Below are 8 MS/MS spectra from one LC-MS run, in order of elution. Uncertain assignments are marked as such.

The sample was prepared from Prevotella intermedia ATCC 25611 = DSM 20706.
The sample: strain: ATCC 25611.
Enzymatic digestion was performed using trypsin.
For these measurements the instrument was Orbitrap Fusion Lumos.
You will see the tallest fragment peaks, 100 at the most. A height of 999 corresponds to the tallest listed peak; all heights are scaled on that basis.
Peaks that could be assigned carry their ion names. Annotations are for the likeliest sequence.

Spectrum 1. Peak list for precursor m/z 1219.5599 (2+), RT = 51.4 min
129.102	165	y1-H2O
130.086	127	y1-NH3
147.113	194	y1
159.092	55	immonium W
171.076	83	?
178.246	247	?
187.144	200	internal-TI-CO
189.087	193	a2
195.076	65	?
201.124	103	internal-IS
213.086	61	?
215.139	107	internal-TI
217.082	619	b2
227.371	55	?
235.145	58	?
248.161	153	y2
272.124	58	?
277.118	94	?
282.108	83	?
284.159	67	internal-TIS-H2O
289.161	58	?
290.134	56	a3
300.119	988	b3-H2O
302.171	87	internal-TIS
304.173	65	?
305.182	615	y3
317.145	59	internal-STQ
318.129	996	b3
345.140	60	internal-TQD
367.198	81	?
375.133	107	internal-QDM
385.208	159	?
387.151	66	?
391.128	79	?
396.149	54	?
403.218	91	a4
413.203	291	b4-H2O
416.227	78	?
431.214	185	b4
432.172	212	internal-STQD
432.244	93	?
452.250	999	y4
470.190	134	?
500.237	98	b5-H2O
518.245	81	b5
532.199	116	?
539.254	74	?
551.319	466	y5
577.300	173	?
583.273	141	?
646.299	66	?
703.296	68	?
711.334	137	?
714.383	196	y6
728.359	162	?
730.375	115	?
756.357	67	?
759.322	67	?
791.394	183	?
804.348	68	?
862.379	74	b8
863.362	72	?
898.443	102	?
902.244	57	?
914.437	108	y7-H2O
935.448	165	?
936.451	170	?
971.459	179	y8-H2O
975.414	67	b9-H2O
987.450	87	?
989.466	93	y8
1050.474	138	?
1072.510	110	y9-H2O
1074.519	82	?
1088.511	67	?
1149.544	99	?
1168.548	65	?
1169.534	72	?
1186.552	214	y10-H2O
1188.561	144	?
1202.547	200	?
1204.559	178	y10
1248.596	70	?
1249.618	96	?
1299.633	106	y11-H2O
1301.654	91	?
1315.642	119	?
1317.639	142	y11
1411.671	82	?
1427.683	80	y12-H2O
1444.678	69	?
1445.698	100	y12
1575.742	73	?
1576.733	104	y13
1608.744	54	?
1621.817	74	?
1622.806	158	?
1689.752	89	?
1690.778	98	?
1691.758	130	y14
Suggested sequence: SETISTQDMQLNTGW[Dioxidation]YVFGTK 90%

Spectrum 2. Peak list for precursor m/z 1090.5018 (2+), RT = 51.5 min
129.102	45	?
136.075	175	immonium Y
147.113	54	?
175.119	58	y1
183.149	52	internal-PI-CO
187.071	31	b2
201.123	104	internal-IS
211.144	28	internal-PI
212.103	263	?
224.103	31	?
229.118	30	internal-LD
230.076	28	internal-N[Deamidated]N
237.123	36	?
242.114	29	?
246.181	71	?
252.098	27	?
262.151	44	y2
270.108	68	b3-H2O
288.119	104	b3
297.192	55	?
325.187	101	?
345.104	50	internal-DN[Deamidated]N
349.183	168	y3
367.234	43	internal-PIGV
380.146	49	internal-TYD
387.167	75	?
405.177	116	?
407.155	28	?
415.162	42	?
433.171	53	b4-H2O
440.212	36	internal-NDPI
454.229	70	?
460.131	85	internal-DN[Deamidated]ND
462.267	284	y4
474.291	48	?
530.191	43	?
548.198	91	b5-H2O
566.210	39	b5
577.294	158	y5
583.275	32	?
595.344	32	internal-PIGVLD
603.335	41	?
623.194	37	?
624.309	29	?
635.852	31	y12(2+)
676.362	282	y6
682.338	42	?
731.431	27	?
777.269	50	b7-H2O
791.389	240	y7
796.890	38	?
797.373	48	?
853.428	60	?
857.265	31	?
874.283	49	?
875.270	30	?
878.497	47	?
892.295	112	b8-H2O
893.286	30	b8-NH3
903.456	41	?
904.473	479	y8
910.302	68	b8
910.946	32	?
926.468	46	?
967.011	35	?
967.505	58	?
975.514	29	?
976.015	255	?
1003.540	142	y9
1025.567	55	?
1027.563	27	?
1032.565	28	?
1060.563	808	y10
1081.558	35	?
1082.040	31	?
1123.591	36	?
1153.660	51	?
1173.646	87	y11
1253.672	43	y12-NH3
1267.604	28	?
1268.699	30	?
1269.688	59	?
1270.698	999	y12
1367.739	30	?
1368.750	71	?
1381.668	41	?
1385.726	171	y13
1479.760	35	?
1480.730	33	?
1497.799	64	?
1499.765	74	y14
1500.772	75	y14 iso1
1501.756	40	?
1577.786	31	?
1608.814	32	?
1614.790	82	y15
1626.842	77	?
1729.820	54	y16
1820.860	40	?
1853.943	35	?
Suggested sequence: EGTYDN[Deamidated]NDPIGVLDVDISSR 85%; alternatively EGTYDNN[Deamidated]DPIGVLDVDISSR 15%
The site of the modification is ambiguous.

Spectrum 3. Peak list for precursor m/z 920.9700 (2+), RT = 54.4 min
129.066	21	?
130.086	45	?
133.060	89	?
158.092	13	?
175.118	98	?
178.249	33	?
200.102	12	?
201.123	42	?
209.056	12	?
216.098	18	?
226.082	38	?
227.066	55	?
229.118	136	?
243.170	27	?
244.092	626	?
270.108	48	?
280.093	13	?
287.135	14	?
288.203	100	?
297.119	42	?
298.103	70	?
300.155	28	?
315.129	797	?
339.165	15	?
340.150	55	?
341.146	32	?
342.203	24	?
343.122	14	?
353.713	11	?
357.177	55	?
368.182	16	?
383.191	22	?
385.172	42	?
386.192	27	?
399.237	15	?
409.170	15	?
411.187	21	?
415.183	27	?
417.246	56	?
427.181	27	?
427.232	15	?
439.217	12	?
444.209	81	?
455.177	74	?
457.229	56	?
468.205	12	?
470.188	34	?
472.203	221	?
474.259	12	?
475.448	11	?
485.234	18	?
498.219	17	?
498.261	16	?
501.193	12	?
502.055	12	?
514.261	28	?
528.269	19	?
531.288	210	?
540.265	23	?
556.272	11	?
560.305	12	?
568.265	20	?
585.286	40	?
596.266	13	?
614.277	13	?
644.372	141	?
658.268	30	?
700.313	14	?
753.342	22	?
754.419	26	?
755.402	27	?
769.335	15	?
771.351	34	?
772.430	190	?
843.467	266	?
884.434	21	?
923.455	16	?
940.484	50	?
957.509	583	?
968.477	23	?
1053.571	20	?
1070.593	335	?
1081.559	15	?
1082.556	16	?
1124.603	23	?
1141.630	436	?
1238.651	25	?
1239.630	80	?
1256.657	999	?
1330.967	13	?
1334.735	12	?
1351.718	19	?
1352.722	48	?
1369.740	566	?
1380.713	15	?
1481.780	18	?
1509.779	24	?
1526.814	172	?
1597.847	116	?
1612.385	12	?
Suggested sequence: no peptide assigned

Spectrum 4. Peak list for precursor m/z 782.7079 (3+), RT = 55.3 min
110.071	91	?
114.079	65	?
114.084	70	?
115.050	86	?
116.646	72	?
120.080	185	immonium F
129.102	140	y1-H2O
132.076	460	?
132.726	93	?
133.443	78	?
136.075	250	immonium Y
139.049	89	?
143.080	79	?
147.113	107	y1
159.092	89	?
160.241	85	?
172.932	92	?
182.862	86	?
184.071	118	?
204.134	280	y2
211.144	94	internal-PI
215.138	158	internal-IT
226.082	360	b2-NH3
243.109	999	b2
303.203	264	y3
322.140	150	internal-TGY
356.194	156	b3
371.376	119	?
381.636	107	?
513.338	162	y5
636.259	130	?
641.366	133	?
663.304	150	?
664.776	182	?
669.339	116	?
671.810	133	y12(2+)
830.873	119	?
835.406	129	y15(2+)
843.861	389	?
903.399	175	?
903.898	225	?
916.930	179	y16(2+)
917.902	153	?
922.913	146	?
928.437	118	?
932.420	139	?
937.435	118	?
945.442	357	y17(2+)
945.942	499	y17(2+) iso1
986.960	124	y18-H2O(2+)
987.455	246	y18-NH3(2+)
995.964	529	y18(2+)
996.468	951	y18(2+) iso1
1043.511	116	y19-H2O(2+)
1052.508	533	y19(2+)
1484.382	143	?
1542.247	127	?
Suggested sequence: NQITGYLVDNDGMINFPIVGK and a calcium ion in place of two protons (+37.947 Da), position not fixed by the fragments 90%

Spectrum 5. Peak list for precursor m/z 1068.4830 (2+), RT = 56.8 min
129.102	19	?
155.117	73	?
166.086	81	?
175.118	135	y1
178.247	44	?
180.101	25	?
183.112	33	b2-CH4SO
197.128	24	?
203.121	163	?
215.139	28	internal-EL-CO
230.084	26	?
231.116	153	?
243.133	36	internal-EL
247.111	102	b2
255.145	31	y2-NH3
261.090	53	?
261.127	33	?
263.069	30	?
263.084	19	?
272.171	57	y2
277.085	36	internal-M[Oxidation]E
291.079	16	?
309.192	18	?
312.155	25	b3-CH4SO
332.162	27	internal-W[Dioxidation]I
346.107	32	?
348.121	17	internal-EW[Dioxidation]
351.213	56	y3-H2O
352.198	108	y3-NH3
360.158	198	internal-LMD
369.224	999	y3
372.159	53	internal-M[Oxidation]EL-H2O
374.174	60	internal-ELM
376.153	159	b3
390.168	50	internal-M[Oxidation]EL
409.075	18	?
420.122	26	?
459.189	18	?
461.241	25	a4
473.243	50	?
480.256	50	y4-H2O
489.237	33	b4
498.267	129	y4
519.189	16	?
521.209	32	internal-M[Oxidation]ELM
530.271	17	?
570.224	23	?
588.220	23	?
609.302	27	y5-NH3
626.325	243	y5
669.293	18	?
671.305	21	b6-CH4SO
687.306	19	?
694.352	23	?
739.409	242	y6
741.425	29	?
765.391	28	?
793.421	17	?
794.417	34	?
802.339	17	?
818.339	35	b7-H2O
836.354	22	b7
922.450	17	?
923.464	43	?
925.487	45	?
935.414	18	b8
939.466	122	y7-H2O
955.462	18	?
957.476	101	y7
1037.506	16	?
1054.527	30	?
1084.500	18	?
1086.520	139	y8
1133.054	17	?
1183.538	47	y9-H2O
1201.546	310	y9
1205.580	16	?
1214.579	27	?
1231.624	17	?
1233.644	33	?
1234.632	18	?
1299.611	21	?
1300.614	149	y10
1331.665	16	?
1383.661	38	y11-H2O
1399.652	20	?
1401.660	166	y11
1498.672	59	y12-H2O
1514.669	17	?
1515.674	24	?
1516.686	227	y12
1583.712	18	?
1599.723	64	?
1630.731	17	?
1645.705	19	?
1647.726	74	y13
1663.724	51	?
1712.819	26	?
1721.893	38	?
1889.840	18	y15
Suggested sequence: VM[Oxidation]ELMDTVDEW[Dioxidation]IQEPPR 60%; alternatively VMELM[Oxidation]DTVDEW[Dioxidation]IQEPPR 25%
The site of the modification is ambiguous.

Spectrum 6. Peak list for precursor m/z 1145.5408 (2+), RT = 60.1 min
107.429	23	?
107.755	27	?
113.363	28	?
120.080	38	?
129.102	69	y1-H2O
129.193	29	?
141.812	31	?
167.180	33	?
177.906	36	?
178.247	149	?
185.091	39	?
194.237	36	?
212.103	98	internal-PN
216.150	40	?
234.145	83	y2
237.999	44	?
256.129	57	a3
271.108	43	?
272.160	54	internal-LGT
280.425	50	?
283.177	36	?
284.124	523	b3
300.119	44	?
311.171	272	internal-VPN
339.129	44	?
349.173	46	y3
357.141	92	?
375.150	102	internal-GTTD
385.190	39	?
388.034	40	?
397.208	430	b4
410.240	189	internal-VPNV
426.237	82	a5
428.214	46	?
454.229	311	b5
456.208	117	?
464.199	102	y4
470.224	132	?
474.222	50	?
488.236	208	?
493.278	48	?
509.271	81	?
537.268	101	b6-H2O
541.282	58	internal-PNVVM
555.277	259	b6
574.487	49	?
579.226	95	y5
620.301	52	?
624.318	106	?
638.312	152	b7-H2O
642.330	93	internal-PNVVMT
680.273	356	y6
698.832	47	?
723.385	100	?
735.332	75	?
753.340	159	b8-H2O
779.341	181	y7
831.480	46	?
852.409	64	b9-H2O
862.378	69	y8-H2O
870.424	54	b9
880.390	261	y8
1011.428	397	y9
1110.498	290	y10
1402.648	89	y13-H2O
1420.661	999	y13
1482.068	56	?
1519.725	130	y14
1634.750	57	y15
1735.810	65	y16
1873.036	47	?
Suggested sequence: SD[Dehydrated]VLGTTDVPNVVMTVTDDDSK 60%; alternatively S[Dehydrated]DVLGTTDVPNVVMTVTDDDSK 30%
The site of the modification is ambiguous.

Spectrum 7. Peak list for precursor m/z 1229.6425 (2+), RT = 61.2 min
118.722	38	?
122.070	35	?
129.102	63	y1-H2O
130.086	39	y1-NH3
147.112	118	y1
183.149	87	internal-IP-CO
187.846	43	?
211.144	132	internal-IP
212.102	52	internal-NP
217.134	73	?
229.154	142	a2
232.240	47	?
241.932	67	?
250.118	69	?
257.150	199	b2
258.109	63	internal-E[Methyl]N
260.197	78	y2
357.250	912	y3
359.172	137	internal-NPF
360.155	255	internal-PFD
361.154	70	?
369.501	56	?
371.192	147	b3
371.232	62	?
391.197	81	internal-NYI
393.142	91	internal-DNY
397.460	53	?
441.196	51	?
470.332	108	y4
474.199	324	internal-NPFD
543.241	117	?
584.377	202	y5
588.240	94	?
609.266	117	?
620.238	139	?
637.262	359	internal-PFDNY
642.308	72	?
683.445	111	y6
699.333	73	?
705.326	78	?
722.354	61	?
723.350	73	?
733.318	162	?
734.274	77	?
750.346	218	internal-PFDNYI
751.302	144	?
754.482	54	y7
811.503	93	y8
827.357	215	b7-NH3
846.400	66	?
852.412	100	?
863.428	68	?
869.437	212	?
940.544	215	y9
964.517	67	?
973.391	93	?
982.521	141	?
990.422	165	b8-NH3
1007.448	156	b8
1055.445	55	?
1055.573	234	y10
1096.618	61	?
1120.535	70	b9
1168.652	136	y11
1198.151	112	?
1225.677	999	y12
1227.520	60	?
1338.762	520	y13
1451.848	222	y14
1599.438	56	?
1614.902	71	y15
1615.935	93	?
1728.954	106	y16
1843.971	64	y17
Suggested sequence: LE[Methyl]NPFDNYIIGLDEGAVNIPLK 45%; alternatively LE[Methyl]NPFDNYILGLDEGAVNIPLK 45%
The I/L forms fit the peaks equally well.

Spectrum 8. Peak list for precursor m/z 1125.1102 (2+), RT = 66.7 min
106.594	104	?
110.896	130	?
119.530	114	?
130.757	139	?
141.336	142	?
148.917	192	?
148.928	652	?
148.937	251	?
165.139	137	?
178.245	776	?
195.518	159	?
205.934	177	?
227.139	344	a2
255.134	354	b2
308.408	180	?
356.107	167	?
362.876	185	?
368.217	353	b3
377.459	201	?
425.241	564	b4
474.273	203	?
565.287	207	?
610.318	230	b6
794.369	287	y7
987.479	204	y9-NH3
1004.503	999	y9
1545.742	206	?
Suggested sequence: [Delta:H(2)C(2)]-DILGANPIAIQIPIGAEENFK 40%